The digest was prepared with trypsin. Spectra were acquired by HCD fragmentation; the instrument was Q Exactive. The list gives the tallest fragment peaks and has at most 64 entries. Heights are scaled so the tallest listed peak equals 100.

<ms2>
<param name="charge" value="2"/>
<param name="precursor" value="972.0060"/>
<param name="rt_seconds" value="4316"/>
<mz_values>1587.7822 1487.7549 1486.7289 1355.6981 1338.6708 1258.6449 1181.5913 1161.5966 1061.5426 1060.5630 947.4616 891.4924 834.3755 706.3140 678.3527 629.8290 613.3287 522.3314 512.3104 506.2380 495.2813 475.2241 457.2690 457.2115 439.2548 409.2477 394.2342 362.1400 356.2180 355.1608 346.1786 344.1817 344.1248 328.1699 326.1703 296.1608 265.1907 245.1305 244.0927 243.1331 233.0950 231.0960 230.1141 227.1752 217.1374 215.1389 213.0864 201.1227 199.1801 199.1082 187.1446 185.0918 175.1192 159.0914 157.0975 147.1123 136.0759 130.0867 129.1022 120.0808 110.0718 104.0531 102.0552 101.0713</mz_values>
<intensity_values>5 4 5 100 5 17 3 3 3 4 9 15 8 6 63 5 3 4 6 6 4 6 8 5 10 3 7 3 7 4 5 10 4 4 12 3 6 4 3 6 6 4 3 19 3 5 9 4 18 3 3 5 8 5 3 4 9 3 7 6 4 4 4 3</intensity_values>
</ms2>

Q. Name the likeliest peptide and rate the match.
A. ILETMPPTLLQAEAMER
Chance of being right: 0.99

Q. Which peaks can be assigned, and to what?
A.
| m/z | ion |
|---|---|
| 101.0713 | Imm-Q |
| 102.0552 | Imm-E |
| 104.0531 | Imm-M |
| 175.1192 | y1 |
| 187.1446 | int TL-CO |
| 199.1082 | int PT |
| 199.1801 | a2 |
| 213.0864 | int ET-H2O |
| 215.1389 | int TL |
| 227.1752 | b2 |
| 231.0960 | int ET |
| 233.0950 | int TM |
| 243.1331 | int LE |
| 296.1608 | int PPT |
| 326.1703 | int LET-H2O |
| 344.1248 | int ETM-H2O |
| 344.1817 | int LET |
| 356.2180 | b3 |
| 362.1400 | int ETM |
| 409.2477 | int PPTL |
| 439.2548 | b4-H2O |
| 457.2690 | b4 |
| 475.2241 | int LETM |
| 506.2380 | y4 |
| 522.3314 | int PPTLL |
| 629.8290 | y11(2+) |
| 678.3527 | y12(2+) |
| 706.3140 | y6 |
| 834.3755 | y7 |
| 947.4616 | y8 |
| 1161.5966 | y10 |
| 1258.6449 | y11 |
| 1338.6708 | y12-NH3 |
| 1355.6981 | y12 |
| 1486.7289 | y13 |
| 1587.7822 | y14 |